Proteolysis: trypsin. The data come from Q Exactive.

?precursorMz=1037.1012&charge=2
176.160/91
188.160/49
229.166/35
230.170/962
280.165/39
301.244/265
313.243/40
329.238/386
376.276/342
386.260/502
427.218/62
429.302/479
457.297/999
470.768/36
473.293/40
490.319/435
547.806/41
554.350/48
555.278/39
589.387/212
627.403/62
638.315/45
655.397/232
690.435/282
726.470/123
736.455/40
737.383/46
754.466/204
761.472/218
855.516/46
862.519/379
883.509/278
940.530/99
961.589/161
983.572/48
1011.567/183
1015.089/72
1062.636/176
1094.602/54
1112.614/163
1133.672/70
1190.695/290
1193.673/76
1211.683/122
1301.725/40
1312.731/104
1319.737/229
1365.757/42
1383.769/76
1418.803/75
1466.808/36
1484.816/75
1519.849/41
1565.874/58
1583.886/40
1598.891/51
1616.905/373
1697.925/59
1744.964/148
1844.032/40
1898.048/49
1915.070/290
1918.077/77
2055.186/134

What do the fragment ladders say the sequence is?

The precursor, m/z 1037.1012 with charge state 2+, has neutral mass 2072.188 Da.

From a start of water plus a proton (19.018), the y ions read from the C-terminal end:
y1 376.276: +357.258 = K(+229.16)
y2 490.319: +114.043 = N
y3 589.387: +99.068 = V
y4 690.435: +101.048 = T
y5 761.472: +71.037 = A
y6 862.519: +101.047 = T
y7 961.589: +99.070 = V
y8 1062.636: +101.047 = T
y9 1133.672: +71.036 = A
y10 1190.695: +57.023 = G
y11 1319.737: +129.042 = E
y12 1418.803: +99.066 = V
y13 1519.849: +101.046 = T
y14 1616.905: +97.056 = P
y 1744.964: +128.059 = possibly Q, or A + G (order not shown)
Mass difference, last y ion to MH+: 328.23 = V with the terminal +229.16

The b ions, taken from the N-terminus, build up from a proton (1.007):
b1 329.238: +328.231 = V with the terminal +229.16
b2 386.260: +57.022 = G
b3 457.297: +71.037 = A
b4 554.350: +97.053 = P
b5 655.397: +101.047 = T
b6 754.466: +99.069 = V
b7 883.509: +129.043 = E
b8 940.530: +57.021 = G
b9 1011.567: +71.037 = A
b10 1112.614: +101.047 = T
b11 1211.683: +99.069 = V
b12 1312.731: +101.048 = T
b13 1383.769: +71.038 = A
b14 1484.816: +101.047 = T
b15 1583.886: +99.070 = V
b16 1697.925: +114.039 = N
Step from the last b ion to MH+ less water: 357.26 = K(+229.16)

The peptide matched here is (+229.16)-VGAPTVEGATVTATVNK(+229.16); its mass is calculated as 2072.188 Da.

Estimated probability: 99%
Fragment annotation: 457.297 (b3) | 230.170 (whole tag) | 386.260 (b2) | 429.302 (a3) | 490.319 (y2) | 329.238 (b1) | 862.519 (y6) | 1616.905 (y14) | 376.276 (y1) | 1190.695 (y10) | 690.435 (y4) | 883.509 (b7) | 301.244 (a1) | 655.397 (b5) | 1319.737 (y11) | 761.472 (y5) | 589.387 (y3) | 754.466 (b6) | 1011.567 (b9) | 1062.636 (y8) | 1112.614 (b10) | 961.589 (y7) | 1744.964 (y16) | 726.470 (a6) | 1211.683 (b11) | 1312.731 (b12) | 940.530 (b8) | 1193.673 (b11-H2O) | 1383.769 (b13) | 1418.803 (y12) | 1484.816 (b14) | 1133.672 (y9) | 427.218 (int(PTVE)) | 627.403 (a5) | 1697.925 (b16) | 1565.874 (b15-H2O) | 1094.602 (b10-H2O) | 1598.891 (y14-H2O) | 554.350 (b4) | 983.572 (a9) | 855.516 (a7) | 1365.757 (b13-H2O) | 1519.849 (y13) | 1301.725 (y11-H2O) | 473.293 (y2-NH3) | 736.455 (b6-H2O) | 1583.886 (b15) | 555.278 (int(PTVEGA)) | 1466.808 (b14-H2O)